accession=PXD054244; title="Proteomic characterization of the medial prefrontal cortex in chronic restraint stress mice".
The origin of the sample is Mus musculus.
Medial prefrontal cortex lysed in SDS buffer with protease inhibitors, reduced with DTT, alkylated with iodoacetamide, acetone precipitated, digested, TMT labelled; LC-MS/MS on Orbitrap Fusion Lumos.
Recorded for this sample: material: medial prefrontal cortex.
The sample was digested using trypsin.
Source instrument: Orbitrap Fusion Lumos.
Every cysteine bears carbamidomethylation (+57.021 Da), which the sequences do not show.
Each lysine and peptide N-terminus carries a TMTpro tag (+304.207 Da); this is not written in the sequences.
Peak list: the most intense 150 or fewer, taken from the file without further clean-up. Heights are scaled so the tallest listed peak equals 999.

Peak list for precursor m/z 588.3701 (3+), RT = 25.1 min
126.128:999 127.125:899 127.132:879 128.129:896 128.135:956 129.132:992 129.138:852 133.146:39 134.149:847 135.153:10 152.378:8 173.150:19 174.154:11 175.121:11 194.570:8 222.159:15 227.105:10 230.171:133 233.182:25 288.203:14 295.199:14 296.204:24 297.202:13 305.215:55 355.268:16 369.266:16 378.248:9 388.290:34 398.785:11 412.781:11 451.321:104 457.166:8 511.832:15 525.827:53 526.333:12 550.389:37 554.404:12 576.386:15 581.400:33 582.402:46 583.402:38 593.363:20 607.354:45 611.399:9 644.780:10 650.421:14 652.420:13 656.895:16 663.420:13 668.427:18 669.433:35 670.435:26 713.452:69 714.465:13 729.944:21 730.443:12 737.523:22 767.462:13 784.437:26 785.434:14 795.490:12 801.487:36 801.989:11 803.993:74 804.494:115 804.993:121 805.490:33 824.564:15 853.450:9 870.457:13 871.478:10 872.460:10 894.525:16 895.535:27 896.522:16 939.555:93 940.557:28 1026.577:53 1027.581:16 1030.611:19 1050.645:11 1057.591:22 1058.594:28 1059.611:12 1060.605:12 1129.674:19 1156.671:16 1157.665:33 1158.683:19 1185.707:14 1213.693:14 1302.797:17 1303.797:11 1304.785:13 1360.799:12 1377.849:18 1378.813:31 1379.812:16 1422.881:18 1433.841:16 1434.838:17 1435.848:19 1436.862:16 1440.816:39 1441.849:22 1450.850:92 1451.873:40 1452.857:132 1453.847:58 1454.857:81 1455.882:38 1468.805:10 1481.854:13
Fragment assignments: 451.321: y1+ +K | 550.389: y2+ +V | 713.452: y3+ +Y | 939.555: y5+ +PE | 1026.577: y6+ +S | 737.523: b1+ +K | 369.266: b1++ | 824.564: b2+ +S | 412.781: b2++ | 1050.645: b4+ +PE | 525.827: b4++ | 1213.693: b5+ +Y | 607.354: b5++ | 656.895: b6++ +V | 1185.707: a5+ | 305.215: intact tag | 126.128: reporter ion | 127.125: reporter ion | 127.132: reporter ion | 128.129: reporter ion | 128.135: reporter ion | 129.132: reporter ion | 129.138: reporter ion | 133.146: reporter ion | 134.149: reporter ion | 135.153: reporter ion | 526.333: b4++ iso1 | 940.557: y5+ iso1 | 1027.581: y6+ iso1
Peptide: KSPEYVK
Probability: 0.98
Also possible: none in contention
PTMs: only the fixed ones
Formula: C63[13C]21H138N12[15N]6O21
Mass error: +4.2 ppm
Intensity explained: 78%
Bonds covered: 5 of 6
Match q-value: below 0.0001
Source protein: Unconventional myosin-VI (Myo6, Q64331)
Position in protein: 296-302
Protein's organism: Mus musculus
Observed mass: 1762.088 Da
Order not shown by the fragments: P3-E4